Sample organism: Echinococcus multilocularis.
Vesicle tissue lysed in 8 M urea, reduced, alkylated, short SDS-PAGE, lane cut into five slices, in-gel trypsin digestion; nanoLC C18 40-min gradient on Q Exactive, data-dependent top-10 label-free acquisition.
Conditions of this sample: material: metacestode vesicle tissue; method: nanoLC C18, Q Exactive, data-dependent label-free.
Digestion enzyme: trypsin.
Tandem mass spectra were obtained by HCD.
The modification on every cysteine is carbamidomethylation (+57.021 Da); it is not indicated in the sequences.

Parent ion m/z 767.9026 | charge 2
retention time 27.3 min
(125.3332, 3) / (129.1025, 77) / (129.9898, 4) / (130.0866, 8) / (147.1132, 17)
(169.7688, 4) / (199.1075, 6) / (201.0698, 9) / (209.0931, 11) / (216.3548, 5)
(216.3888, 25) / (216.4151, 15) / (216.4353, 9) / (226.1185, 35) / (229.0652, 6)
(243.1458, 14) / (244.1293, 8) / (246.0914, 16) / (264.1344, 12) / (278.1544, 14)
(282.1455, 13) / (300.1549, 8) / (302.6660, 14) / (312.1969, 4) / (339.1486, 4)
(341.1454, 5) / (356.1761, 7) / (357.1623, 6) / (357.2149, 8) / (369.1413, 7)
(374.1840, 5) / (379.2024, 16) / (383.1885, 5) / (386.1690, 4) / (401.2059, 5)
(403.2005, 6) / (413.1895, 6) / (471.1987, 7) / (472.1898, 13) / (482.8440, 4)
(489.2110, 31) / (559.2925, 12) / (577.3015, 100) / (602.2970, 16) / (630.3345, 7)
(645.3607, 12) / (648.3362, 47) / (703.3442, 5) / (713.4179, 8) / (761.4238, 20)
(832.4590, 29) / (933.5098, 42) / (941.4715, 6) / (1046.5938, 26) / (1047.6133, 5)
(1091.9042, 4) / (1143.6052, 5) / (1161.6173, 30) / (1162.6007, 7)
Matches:
- MNKDLTALAPTTMK (99%)
Mods: none
Chemical formula: C65H115N17O21S2
Precursor error: +0.8 ppm
Cleavages seen: 11 of 13
Measured neutral mass: 1533.791 Da
Peak labels: 147.1132 is y1 +K | 278.1544 is y2 +M | 379.2024 is y3 +T | 577.3015 is y5 +PT | 648.3362 is y6 +A | 761.4238 is y7 +L | 832.4590 is y8 +A | 933.5098 is y9 +T | 1046.5938 is y10 +L | 1161.6173 is y11 +D | 645.3607 is y12++ +K | 246.0914 is b2 +MN | 374.1840 is b3 +K | 489.2110 is b4 +D | 602.2970 is b5 +L | 703.3442 is b6 +T | 129.1025 is y1-H2O | 130.0866 is y1-NH3 | 559.2925 is y5-H2O | 630.3345 is y6-H2O | 1143.6052 is y11-H2O | 229.0652 is b2-NH3 | 356.1761 is b3-H2O | 357.1623 is b3-NH3 | 471.1987 is b4-H2O | 472.1898 is b4-NH3 | 941.4715 is b9-NH3 | 199.1075 is PT internal | 243.1458 is NK internal | 244.1293 is KD internal | 282.1455 is PTT-H2O internal | 300.1549 is PTT internal | 357.2149 is KDL internal | 401.2059 is DLTA internal